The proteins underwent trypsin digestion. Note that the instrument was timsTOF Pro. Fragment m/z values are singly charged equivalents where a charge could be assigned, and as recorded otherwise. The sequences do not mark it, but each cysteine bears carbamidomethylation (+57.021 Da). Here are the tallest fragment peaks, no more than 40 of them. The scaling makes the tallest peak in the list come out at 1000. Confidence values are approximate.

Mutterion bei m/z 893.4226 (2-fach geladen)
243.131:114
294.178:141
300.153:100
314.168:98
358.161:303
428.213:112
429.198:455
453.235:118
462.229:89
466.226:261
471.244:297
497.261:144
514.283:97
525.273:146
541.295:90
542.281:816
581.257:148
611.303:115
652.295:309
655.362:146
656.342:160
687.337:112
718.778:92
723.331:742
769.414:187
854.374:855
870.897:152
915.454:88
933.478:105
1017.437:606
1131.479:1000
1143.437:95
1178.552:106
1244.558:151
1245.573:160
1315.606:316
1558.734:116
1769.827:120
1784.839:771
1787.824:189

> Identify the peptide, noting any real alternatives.
  LN[Deamidated]LEAINYMAADGDFK: fairly confident

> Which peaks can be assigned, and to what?
1131.479 = y10; 854.374 = y8; 542.281 = b5; 723.331 = y7; 1017.437 = y9; 429.198 = N[Deamidated]LEA internal; 1315.606 = y12; 652.295 = y6; 358.161 = N[Deamidated]LE internal; 471.244 = b4; 466.226 = y4; 769.414 = b7; 1244.558 = y11; 581.257 = y5; 655.362 = b6; 294.178 = y2; 453.235 = b4-H2O; 428.213 = EAIN internal; 915.454 = b8-NH3

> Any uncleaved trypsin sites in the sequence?
No, none.

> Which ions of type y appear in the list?
y2, y4, y5, y6, y7, y8, y9, y10, y11 and y12.

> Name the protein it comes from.
Galectin-1 (LGALS1, P09382), residues 113 to 128.

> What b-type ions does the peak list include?
b4, b5, b6 and b7.